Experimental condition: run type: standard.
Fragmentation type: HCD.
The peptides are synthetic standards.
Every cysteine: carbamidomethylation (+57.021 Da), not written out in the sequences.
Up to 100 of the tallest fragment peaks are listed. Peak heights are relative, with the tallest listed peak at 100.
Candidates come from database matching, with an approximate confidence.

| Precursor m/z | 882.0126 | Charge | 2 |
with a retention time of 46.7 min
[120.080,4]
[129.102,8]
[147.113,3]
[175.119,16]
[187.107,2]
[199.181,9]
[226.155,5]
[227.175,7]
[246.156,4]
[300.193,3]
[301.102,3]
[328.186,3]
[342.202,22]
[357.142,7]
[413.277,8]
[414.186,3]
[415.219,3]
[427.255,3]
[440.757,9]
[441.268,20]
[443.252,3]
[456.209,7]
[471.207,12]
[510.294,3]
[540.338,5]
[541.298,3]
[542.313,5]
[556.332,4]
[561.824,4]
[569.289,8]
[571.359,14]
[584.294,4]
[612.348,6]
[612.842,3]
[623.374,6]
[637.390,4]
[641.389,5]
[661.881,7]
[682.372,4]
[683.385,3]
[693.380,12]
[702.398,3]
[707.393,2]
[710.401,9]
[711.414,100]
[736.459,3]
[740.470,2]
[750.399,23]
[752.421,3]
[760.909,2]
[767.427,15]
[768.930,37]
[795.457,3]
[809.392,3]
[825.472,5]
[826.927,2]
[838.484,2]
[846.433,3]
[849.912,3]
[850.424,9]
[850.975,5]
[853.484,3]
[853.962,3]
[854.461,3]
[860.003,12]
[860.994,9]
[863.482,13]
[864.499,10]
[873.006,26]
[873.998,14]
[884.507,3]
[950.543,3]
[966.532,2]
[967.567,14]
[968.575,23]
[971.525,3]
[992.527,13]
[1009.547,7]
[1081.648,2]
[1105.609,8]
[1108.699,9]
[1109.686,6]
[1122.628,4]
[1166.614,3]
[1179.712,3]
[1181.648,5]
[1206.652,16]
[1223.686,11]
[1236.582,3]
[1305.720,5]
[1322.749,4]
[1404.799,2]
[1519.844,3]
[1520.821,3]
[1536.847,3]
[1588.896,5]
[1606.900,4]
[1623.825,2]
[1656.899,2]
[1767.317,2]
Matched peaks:
175.119	y1
199.181	a2
227.175	b2
246.156	y2
300.193	int. VVT
328.186	int. LDV
342.202	b3
413.277	a4
415.219	int. DVVT
427.255	int. LDVV
440.757	y9^2
441.268	b4
443.252	int. VTLE
540.338	b5
556.332	y5
561.824	y11^2
612.348	y12^2
623.374	b6-18
641.389	b6
661.881	y13^2
693.380	y7-17
702.398	y14-18^2
710.401	y7
711.414	y14^2
736.459	b7-18
750.399	y8-17
767.427	y8
768.930	y15^2
825.472	y16^2
863.482	y9-17
873.006	precursor-18^2
992.527	y10-17
1009.547	y10
1105.609	y11-17
1122.628	y11
1206.652	y12-17
1223.686	y12
1305.720	y13-17
1322.749	y13
1404.799	y14-17
1519.844	y15-17
1536.847	y15
1588.896	b16
Proposed sequence: LLDVVTLELGPGGPRAR - 99%
Chemical formula: C78H135N23O23 | Monoisotopic mass: 1762.0101 Da | Precursor mass error: +0.3 ppm | Intensity explained: 62% | Backbone bonds with an ion: 13 of 16 | Measured neutral mass: 1762.011 Da